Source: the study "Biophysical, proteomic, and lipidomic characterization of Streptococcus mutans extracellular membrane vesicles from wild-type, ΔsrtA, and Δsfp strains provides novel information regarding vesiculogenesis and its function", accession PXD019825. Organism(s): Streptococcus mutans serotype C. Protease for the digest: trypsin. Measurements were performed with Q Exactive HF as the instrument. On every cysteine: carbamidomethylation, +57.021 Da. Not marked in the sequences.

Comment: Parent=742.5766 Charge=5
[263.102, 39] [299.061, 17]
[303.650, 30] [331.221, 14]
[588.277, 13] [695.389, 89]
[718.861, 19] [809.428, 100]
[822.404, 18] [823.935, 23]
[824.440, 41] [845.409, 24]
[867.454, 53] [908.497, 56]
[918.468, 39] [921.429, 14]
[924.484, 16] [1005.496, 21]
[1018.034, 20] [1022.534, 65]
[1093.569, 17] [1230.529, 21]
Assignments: [(331.221, "y2"), (718.861, "y13^2"), (823.935, "y15^2"), (867.454, "y16^2"), (1018.034, "y19^2"), (1230.529, "b11-H2O"), (824.440, "y15^2+i")]
Candidate sequences:
#1 TQIEM[+15.9949]LQEDGSIAELSTLSPLVHTLSGTTHGDRR - 60%
#2 none of these - 40%
Measured neutral mass: 3707.847 Da